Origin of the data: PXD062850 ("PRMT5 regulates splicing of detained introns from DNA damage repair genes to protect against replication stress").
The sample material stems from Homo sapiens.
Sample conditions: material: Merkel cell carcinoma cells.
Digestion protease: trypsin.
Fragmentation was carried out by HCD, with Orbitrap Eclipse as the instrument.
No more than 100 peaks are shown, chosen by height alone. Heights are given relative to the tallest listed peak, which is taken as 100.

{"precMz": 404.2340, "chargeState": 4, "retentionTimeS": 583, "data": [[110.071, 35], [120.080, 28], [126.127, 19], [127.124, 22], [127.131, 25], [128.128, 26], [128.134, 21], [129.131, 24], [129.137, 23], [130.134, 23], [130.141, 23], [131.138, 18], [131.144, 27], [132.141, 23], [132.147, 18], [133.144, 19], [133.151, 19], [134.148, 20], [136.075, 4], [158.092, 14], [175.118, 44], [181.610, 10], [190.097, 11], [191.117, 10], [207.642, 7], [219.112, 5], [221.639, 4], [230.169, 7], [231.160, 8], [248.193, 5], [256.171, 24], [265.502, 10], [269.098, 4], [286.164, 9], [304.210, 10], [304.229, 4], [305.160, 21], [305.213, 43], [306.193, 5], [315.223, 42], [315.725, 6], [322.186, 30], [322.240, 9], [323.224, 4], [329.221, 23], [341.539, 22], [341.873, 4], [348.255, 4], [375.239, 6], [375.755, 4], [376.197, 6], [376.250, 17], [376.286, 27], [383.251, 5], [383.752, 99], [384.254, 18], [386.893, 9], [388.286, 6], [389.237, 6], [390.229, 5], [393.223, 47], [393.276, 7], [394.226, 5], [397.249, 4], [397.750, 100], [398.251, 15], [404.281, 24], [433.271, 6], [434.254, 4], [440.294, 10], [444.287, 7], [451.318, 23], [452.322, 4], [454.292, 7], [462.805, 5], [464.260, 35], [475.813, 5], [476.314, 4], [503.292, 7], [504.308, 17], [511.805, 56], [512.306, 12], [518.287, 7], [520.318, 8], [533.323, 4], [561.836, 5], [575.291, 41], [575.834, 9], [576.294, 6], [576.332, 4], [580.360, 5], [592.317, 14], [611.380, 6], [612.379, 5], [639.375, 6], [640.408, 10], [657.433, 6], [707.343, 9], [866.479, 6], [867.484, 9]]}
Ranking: {"(tmtpro)-RPVHLDQAAFR": "99%"}
PTMs: a TMTpro tag on the N-terminus
Calculated monoisotopic mass: 1612.9122 Da
Bond coverage: 9 of 10
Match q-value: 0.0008
Precursor neutral mass: 1612.907 Da
Order taken from the database: P2-V3
What each peak is:
  110.071 Imm-H
  120.080 Imm-F
  126.127 reporter
  127.124 reporter
  127.131 reporter
  128.128 reporter
  128.134 reporter
  129.131 reporter
  129.137 reporter
  130.134 reporter
  130.141 reporter
  131.138 reporter
  131.144 reporter
  132.141 reporter
  132.147 reporter
  133.144 reporter
  133.151 reporter
  134.148 reporter
  158.092 y1-NH3
  175.118 y1
  191.117 AF-CO internal
  219.112 AF internal
  231.160 b1++
  265.502 b4+++
  305.160 y2-NH3
  305.213 whole tag
  322.186 y2
  329.221 b3++
  341.539 b6+++
  341.873 b6+++ 13C
  376.197 y3-NH3
  389.237 b4-NH3++
  393.223 y3
  394.226 y3 13C
  397.750 b4++
  398.251 b4++ 13C
  454.292 b5++
  464.260 y4
  503.292 b6-NH3++
  511.805 b6++
  512.306 b6++ 13C
  575.291 y5-NH3
  575.834 b7++
  576.294 y5-NH3 13C
  576.332 b7++ 13C
  592.317 y5
  640.408 b3-NH3
  657.433 b3
  707.343 y6